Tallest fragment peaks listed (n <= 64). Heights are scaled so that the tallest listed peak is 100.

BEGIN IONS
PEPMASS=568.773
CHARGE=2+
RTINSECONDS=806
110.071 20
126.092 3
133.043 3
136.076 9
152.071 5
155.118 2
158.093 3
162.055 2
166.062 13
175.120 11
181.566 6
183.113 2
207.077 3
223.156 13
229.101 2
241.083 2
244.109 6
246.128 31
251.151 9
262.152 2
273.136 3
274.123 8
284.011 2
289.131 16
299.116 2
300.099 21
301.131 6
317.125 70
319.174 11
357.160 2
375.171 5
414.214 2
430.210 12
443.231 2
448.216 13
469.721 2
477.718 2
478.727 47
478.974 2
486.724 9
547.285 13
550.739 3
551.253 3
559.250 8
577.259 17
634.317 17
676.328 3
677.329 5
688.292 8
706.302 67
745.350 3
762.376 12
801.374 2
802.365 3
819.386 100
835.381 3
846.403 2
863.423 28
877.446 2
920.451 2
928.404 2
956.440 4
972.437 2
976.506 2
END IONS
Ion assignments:
* 175.120 = y1
* 262.152 = y2
* 547.285 = y5
* 634.317 = y6
* 762.376 = y7
* 863.423 = y8
* 976.506 = y9
* 274.123 = b2
* 375.171 = b3
* 158.093 = y1-NH3
* 745.350 = y7-NH3
* 846.403 = y8-NH3
* 357.160 = b3-H2O
* 133.043 = a1
* 246.128 = a2
Peptide candidates:
#1 C(cam)LTQSPTSSR: 99%
Modifications: carbamidomethylation on C1
Formula: C44H77N15O18S
Theoretical neutral mass: 1135.5292 Da
Share of listed intensity explained: 20%
Stretches of unproven order: P6-S8

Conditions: The specimen is from Saccharomyces cerevisiae. Recorded for this sample: material: cells; medium: medium lacking leucine and uracil. Proteins were subjected to digestion with trypsin. Measured on Orbitrap Eclipse (HCD).